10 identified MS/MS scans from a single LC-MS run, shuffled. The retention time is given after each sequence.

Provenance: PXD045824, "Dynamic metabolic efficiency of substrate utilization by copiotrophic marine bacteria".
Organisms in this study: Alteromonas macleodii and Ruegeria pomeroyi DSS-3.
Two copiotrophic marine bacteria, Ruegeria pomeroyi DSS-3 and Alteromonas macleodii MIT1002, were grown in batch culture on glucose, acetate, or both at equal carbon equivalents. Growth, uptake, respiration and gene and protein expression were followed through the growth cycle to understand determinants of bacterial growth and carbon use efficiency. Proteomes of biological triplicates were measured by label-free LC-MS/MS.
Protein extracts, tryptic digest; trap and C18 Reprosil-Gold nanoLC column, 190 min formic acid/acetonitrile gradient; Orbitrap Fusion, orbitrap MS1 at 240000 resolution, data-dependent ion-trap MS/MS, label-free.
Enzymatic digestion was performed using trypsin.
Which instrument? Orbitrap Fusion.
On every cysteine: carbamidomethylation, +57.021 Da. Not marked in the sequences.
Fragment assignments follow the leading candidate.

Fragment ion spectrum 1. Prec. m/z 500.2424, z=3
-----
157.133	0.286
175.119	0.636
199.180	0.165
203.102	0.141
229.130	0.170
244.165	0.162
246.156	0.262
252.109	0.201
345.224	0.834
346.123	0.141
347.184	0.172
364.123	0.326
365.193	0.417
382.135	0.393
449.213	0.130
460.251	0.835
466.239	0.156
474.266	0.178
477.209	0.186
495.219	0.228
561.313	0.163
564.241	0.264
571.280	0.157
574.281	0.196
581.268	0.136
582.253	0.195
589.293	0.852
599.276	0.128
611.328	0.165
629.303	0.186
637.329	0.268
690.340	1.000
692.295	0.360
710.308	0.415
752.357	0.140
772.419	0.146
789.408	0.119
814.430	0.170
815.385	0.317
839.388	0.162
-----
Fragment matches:
175.119  y1+
229.130  y2-NH3+
246.156  y2+
345.224  y3+
346.123  internal TED
364.123  b3-H2O+
382.135  b3+
460.251  y4+
466.239  internal HLSQ
477.209  b4-H2O+
495.219  b4+
564.241  b5-H2O+
571.280  y5-H2O+
582.253  b5+
589.293  y5+
690.340  y6+
692.295  b6-H2O+
710.308  b6+
789.408  y7+
Possible identities:
- EDHLSQVTEDVAR - confident
Retention time: 64.2 min

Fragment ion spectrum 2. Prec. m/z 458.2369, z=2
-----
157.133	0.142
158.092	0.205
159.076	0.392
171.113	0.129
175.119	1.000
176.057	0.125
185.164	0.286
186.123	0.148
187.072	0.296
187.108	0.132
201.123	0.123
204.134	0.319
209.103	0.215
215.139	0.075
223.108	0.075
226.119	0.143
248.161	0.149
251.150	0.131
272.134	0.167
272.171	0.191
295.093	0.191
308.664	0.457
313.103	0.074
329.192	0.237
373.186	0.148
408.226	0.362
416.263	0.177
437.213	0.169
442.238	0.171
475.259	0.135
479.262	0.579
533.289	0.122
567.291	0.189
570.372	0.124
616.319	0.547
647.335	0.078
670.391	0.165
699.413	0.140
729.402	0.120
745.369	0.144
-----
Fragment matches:
159.076  a2+
186.123  y2-H2O+
187.072  b2+
187.108  y2-NH3+
204.134  y2+
308.664  y6++
408.226  y4+
437.213  b4+
479.262  y5+
616.319  y6+
729.402  y7+
Possible identities:
- DAIHAGFGK - confident
Retention time: 48.8 min

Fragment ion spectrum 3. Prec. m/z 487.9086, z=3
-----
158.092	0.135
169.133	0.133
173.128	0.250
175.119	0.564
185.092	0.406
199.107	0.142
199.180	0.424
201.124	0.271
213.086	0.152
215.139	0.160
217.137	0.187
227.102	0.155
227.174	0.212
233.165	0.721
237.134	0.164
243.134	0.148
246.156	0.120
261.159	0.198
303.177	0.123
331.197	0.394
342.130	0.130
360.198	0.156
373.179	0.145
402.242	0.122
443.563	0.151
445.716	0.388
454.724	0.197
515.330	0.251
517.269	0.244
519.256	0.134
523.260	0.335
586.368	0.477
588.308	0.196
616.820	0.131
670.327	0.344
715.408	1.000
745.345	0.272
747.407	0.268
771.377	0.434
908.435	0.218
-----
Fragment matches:
158.092  y1-NH3+
175.119  y1+
185.092  a2+
213.086  b2+
246.156  y2+
342.130  b3+
360.198  y3+
445.716  y7-H2O++
454.724  y7++
523.260  y4+
670.327  y5+
771.377  y6+
908.435  y7+
Possible identities:
- DPELVHTFYNAR - confident
Retention time: 81.8 min

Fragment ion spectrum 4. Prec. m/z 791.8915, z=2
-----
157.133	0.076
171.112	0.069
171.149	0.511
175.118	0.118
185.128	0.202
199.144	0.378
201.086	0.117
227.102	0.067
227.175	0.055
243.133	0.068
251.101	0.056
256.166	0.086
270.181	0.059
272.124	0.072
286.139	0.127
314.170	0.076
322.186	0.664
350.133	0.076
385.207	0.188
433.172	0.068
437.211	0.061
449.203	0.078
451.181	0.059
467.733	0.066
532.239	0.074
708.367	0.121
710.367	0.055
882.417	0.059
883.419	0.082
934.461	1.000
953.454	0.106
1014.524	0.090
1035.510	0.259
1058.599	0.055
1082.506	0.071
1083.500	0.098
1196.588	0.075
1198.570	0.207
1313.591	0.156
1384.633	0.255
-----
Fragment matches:
171.112  internal VA
171.149  a2+
175.118  y1+
199.144  b2+
227.102  internal PE
270.181  b3+
286.139  internal VAD
322.186  y2+
350.133  internal ADY
385.207  b4+
437.211  y3+
449.203  internal VADY
451.181  internal ADYT
467.733  y8++
708.367  y6+
934.461  y8+
1035.510  y9+
1198.570  y10+
1313.591  y11+
1384.633  y12+
Possible identities:
- VVADYTPETAVDFR - confident
Looks chimeric with: LAAELEAGDFSTVEK/2 at m/z 790.39, with b2+ 185.128, b3+ 256.166, y6+ 710.367, y8+ 882.417, y9+ 953.454
Retention time: 87.2 min

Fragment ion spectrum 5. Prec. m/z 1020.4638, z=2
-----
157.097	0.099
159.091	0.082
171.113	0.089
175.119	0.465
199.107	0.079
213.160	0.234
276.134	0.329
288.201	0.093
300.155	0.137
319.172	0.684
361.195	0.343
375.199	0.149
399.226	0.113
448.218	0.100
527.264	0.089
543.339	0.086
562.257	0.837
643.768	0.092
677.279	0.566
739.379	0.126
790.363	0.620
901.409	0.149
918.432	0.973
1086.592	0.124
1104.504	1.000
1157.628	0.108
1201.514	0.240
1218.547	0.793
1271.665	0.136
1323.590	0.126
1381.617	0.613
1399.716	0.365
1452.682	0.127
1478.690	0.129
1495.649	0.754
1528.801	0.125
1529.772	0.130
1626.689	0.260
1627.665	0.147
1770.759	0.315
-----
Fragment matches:
157.097  b2+
159.091  immonium W
171.113  internal LG
175.119  y1+
213.160  internal VL
319.172  y3+
448.218  y4+
527.264  b6-H2O+
562.257  y5+
677.279  y6+
790.363  y7+
901.409  y8-NH3+
918.432  y8+
1104.504  y9+
1201.514  y10-NH3+
1218.547  y10+
1381.617  y11+
1478.690  b13+
1495.649  y12+
1626.689  y13+
1770.759  y15+
Possible identities:
- GVLGSMNYNWQLDNEGSR - confident
Retention time: 102.2 min

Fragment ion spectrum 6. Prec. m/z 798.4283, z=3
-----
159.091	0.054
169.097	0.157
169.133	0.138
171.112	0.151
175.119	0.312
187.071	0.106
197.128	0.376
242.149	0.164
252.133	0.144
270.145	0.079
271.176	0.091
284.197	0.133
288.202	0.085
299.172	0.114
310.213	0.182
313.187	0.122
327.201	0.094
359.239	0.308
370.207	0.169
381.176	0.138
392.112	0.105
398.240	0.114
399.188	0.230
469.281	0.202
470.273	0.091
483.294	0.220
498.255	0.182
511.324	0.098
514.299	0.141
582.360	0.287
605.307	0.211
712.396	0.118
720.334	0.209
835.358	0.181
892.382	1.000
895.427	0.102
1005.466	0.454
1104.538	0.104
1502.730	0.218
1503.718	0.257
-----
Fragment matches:
169.097  internal PA
169.133  internal VP-CO
171.112  b2+
175.119  y1+
187.071  internal DA
197.128  internal VP
252.133  internal PAT-H2O
270.145  internal PAT
271.176  y2-NH3+
284.197  b3+
288.202  y2+
299.172  internal AAGV
310.213  internal PVI
313.187  internal IAAG
327.201  internal AIAA
359.239  y3+
399.188  internal PATE
483.294  b6+
498.255  internal PATEV
582.360  b7+
605.307  y5+
720.334  y6+
835.358  y7+
892.382  y8+
1005.466  y9+
1104.538  y10+
Possible identities:
- VAIAAGVPVIPATEVLGDDMDAIR - confident
Retention time: 129.7 min

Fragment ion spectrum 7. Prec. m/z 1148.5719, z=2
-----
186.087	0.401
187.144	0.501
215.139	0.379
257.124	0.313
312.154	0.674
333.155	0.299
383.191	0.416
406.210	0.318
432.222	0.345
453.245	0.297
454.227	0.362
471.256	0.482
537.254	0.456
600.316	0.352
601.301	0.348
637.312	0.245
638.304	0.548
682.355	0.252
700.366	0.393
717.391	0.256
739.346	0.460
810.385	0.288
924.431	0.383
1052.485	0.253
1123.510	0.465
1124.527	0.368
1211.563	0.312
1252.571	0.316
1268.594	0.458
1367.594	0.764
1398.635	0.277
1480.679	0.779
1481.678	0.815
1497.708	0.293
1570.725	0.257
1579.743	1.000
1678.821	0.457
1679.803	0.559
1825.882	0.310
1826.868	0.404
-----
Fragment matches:
186.087  internal AN
187.144  a2+
215.139  b2+
257.124  internal ANA
333.155  internal NAF
383.191  b4-NH3+
406.210  y3+
432.222  internal NAFV
453.245  b5-H2O+
454.227  b5-NH3+
471.256  b5+
537.254  y4+
600.316  b6-H2O+
601.301  b6-NH3+
638.304  y5+
700.366  b7-NH3+
717.391  b7+
739.346  y6+
810.385  y7+
924.431  y8+
1052.485  y9+
1252.571  y11+
1367.594  y12+
1480.679  y13+
1481.678  y13+ M+1
1579.743  y14+
1678.821  y15+
1825.882  y16+
Possible identities:
- TLANAFVVLDEAQNATTMQMK - confident
Retention time: 125.6 min

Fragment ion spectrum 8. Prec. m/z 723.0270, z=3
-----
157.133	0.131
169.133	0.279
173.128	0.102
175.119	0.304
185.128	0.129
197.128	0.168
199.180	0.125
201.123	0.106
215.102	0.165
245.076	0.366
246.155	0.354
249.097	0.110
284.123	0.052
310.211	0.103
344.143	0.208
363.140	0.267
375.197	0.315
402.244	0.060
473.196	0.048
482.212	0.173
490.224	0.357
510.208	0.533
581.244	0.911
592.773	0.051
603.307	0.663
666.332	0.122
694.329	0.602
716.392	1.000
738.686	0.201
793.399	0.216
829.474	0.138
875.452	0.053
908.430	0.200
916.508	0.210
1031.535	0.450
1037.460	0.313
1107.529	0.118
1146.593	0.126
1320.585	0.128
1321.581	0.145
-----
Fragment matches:
157.133  internal AI-CO
173.128  internal SI-CO
175.119  y1+
185.128  internal AI
201.123  internal SI
215.102  internal VD
245.076  internal DE
246.155  y2+
249.097  b2+
344.143  internal VDE
363.140  b3+
375.197  y3+
473.196  y4-NH3+
482.212  a4+
490.224  y4+
510.208  b4+
581.244  b5+
603.307  y5+
666.332  a6+
694.329  b6+
716.392  y6+
793.399  b7+
829.474  y7+
908.430  b8+
916.508  y8+
1031.535  y9+
1037.460  b9+
1320.585  b12-H2O+
1321.581  b12-H2O+ M+1
Possible identities:
- (pyro)-QHNFAIVDEVDSILIDEAR - confident
Retention time: 141.7 min

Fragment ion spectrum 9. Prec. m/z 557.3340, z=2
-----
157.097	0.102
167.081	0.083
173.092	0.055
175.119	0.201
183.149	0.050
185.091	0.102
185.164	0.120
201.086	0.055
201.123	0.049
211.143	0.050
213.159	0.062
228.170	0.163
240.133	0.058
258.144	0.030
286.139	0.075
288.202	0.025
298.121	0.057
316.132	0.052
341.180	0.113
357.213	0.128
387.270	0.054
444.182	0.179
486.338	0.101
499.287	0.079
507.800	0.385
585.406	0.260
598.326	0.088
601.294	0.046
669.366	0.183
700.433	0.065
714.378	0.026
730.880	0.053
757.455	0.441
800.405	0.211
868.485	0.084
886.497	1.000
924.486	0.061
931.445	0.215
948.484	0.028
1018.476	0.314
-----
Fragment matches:
175.119  y1+
185.164  internal VI-CO
211.143  b2-NH3+
213.159  internal VI
228.170  b2+
240.133  internal KE-H2O
258.144  internal KE
288.202  y2+
357.213  b3+
387.270  y3+
486.338  y4+
499.287  y9-NH3++
507.800  y9++
585.406  y5+
700.433  y6+
757.455  y7+
868.485  y8-H2O+
886.497  y8+
Possible identities:
- VKEGDVVVIR - confident
Retention time: 55.9 min

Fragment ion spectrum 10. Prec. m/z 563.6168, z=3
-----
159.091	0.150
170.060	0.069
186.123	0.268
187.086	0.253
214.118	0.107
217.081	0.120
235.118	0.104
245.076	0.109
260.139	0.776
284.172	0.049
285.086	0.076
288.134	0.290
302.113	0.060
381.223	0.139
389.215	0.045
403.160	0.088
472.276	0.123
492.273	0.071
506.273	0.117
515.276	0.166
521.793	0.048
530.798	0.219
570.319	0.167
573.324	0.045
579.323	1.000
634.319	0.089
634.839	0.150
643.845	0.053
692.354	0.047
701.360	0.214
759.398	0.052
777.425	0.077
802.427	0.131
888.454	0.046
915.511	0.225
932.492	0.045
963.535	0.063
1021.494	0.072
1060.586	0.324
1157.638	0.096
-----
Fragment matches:
159.091  immonium W
217.081  internal SE
235.118  internal PH
245.076  internal DE
260.139  a2+
284.172  y2+
288.134  b2+
302.113  internal WD
381.223  y3+
403.160  b3+
521.793  y9-H2O++
530.798  y9++
570.319  y10-H2O++
579.323  y10++
634.839  y11-H2O++
643.845  y11++
692.354  y12-H2O++
701.360  y12++
963.535  y8+
1060.586  y9+
1157.638  y10+
Possible identities:
- TWDEPPSERPLPHK - confident
Retention time: 58.0 min